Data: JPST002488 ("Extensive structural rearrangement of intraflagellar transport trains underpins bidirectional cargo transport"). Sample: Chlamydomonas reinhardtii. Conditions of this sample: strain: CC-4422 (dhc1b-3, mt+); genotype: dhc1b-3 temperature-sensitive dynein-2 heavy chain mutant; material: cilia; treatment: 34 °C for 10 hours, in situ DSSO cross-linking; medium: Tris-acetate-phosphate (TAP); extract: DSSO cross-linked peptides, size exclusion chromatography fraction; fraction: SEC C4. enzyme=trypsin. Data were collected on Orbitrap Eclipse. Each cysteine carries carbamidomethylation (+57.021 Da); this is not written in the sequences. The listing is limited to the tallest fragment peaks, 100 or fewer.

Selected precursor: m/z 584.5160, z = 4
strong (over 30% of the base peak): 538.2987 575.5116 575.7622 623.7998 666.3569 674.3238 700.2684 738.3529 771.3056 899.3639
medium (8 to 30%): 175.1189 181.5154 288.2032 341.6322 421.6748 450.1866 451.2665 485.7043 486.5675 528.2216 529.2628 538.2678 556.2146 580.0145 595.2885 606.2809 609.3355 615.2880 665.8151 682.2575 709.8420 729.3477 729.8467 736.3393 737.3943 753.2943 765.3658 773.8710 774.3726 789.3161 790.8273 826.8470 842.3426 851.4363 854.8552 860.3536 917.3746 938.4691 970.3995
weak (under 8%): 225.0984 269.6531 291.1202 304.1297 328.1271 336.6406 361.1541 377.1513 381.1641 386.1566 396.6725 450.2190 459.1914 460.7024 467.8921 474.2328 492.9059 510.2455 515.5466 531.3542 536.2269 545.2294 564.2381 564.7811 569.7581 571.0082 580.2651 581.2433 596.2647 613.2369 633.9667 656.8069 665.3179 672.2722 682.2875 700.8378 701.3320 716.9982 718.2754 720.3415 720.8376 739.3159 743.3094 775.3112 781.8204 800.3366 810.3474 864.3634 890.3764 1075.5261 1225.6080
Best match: EGYSHGSAAGATGNHSNAGASYLR
Chance of being right: 0.99
Formula: C96H143N33O36; Monoisotopic mass: 2334.0373 Da; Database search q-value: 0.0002; Protein: dual-specificity kinase (CHLRE_02g146500v5, A0A2K3E3Q1); Species: Chlamydomonas reinhardtii; Order not fixed by the main ion series: E1-G2, Y3-S7
Ions assigned: 175.1189 y(1) | 225.0984 internal-SH | 269.6531 y(4)^2 | 288.2032 y(2) | 386.1566 b(8)-18^2 | 421.6748 b(9)-18^2 | 450.1866 b(10)-18^2 | 451.2665 y(3) | 459.1914 b(10)^2 | 485.7043 b(11)-18^2 | 529.2628 y(10)-18^2 | 536.2269 b(12)-18^2 | 538.2678 y(10)^2 | 538.2987 y(4) | 545.2294 b(12)^2 | 556.2146 b(5)-18 | 580.0145 prec-18^4 | 580.2651 prec-17^4 | 595.2885 y(11)^2 | 609.3355 y(5) | 613.2369 b(6)-18 | 615.2880 y(12)-17^2 | 623.7998 y(12)^2 | 665.3179 y(13)-18^2 | 665.8151 y(13)-17^2 | 666.3569 y(6) | 674.3238 y(13)^2 | 700.2684 b(7)-18 | 700.8378 y(14)-18^2 | 701.3320 y(14)-17^2 | 709.8420 y(14)^2 | 716.9982 y(22)^3 | 718.2754 b(7) | 729.3477 y(15)-18^2 | 729.8467 y(15)-17^2 | 737.3943 y(7) | 738.3529 y(15)^2 | 771.3056 b(8)-18 | 773.8710 y(16)^2 | 774.3726 y(16)^2 M+1 | 789.3161 b(8) | 790.8273 b(17)-18^2 | 842.3426 b(9)-18 | 851.4363 y(8) | 854.8552 b(19)-18^2 | 860.3536 b(9) | 890.3764 b(20)-18^2 | 917.3746 b(10) | 938.4691 y(9) | 970.3995 b(11)-18 | 1075.5261 y(10)